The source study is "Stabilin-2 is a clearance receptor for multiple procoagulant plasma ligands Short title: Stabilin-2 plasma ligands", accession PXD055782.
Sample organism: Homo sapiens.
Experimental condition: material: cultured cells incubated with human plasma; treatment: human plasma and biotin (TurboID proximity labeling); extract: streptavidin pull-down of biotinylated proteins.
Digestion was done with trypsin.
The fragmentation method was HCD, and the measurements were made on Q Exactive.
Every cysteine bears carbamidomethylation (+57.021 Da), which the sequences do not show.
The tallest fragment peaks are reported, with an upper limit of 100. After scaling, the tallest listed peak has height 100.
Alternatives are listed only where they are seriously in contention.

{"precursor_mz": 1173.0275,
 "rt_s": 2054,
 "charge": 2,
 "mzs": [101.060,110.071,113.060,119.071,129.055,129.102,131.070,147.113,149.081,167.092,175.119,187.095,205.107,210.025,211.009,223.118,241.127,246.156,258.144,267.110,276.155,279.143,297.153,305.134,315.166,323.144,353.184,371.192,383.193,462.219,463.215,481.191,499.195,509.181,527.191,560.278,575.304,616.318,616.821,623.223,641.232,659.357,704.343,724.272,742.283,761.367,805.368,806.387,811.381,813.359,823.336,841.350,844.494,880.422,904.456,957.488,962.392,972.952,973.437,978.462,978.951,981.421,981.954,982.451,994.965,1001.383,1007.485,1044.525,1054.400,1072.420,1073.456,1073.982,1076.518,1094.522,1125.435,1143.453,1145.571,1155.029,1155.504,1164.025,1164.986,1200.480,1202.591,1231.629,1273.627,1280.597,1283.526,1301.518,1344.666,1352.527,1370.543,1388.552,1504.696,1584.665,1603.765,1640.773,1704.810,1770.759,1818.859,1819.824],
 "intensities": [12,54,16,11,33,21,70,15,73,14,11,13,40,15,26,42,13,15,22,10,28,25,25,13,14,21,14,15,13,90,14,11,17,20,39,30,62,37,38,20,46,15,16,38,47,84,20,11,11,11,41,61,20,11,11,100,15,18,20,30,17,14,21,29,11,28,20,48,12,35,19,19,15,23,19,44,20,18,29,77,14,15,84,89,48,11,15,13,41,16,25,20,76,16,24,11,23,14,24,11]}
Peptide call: EMEHNTVCAAGTSPVGEIGEEK, 99%
Mods: only the fixed ones
Calculated monoisotopic mass: 2344.0311 Da
Error: +4.0 ppm
Share of listed intensity explained: 59%
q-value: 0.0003
Observed mass: 2344.040 Da
Stretches of unproven order: E1-E3, P14-V15, G19-E20
Assigned peaks: y9 (957.488), y4 (462.219), y7 (761.367), y12 (1202.591), precursor-18^2 (1164.025), y15 (1504.696), y5 (575.304), b7 (841.350), imm(H) (110.071), y10 (1044.525), y13 (1273.627), b6 (742.283), b5 (641.232), b10 (1143.453), b7-18 (823.336), y14 (1344.666), b4 (527.191), b6-18 (724.272), b9 (1072.420), y19^2 (978.462), y2 (276.155), b8 (1001.383), internal-NTV-18 (297.153), b13-18 (1370.543), y18 (1818.859), y16 (1603.765), y17 (1704.810), y2-18 (258.144), y1-18 (129.102), b4-18 (509.181), y11 (1145.571), b5-18 (623.223), b13 (1388.552), b10-18 (1125.435), a4 (499.195), y6 (704.343), b15 (1584.665), b12-18 (1283.526), b11 (1200.480), y1 (147.113), internal-NTV (315.166), b17 (1770.759), internal-PVGE (383.193), b12 (1301.518), b9-18 (1054.400), a7 (813.359), internal-EH (267.110)